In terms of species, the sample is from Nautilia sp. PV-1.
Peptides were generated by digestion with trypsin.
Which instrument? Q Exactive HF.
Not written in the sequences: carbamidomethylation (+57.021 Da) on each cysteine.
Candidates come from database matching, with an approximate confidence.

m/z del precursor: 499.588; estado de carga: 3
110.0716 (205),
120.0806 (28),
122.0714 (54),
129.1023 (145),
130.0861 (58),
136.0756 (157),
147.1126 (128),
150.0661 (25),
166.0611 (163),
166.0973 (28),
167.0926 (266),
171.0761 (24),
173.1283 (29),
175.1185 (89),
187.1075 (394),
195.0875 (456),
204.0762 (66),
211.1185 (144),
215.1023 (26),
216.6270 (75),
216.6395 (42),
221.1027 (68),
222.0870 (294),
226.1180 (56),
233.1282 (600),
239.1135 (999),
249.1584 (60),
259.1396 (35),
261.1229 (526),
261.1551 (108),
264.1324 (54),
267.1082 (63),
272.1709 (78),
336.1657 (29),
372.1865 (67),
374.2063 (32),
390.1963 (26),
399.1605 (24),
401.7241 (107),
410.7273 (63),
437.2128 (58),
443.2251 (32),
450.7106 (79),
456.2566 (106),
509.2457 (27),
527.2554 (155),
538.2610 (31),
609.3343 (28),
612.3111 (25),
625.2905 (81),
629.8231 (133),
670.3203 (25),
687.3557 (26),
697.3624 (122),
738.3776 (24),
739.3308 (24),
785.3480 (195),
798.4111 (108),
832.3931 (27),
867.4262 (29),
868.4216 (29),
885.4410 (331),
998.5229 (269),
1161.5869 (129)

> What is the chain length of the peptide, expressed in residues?
13 residues long.

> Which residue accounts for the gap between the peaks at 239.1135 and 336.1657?
Gap of 97.0522 observed, consistent with residue mass 97.0528 for proline (P).

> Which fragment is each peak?
110.0716 (immonium H); 129.1023 (y1-H2O); 130.0861 (y1-NH3); 136.0756 (immonium Y); 147.1126 (y1); 211.1185 (a2); 221.1027 (b2-H2O); 233.1282 (internal-PY-CO); 239.1135 (b2); 261.1229 (internal-PY); 261.1551 (y2); 264.1324 (y4++); 267.1082 (internal-HE); 336.1657 (b3); 372.1865 (y3-H2O); 374.2063 (internal-PYI); 390.1963 (y3); 437.2128 (internal-GLHE); 443.2251 (y8++); 509.2457 (y4-H2O); 527.2554 (y4); 612.3111 (b5); 629.8231 (y11++); 697.3624 (y6); 798.4111 (y7); 867.4262 (y8-H2O); 868.4216 (y8-NH3); 885.4410 (y8); 998.5229 (y9); 1161.5869 (y10)

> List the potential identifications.
THPYISTGLHENK
Match confidence: 99%